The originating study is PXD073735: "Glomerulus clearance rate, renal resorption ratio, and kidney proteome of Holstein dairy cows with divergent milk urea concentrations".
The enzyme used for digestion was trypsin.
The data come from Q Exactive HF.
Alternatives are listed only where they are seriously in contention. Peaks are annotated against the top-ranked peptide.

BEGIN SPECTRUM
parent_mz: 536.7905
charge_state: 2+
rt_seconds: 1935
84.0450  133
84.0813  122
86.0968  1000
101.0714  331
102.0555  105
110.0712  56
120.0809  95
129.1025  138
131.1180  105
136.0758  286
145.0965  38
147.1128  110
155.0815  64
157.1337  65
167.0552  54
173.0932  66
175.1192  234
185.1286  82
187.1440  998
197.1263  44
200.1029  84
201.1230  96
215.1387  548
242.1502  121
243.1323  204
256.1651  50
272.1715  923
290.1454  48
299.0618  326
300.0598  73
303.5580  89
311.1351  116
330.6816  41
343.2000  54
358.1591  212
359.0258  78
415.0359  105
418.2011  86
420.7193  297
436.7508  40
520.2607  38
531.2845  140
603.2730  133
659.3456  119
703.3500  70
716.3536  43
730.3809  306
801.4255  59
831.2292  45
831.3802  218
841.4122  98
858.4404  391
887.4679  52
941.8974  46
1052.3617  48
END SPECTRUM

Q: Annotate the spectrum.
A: 84.0450 immonium Q-NH3, 86.0968 immonium L/I, 101.0714 immonium Q, 175.1192 y1, 187.1440 a2, 197.1263 b2-H2O, 200.1029 int. QA, 215.1387 b2, 242.1502 int. IQ, 290.1454 y2, 343.2000 b3, 418.2011 y3, 420.7193 y7-H2O++, 531.2845 y4, 659.3456 y5, 730.3809 y6, 841.4122 y7-NH3, 858.4404 y7

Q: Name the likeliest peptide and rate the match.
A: TIQAQLQDR (prob. 0.99)
Another precursor seems to contribute: LEDISEDPR, 2+, precursor 537.26. Ions: 243.1323 b2, 272.1715 y2, 358.1591 b3, 603.2730 y5, 716.3536 y6, 831.3802 y7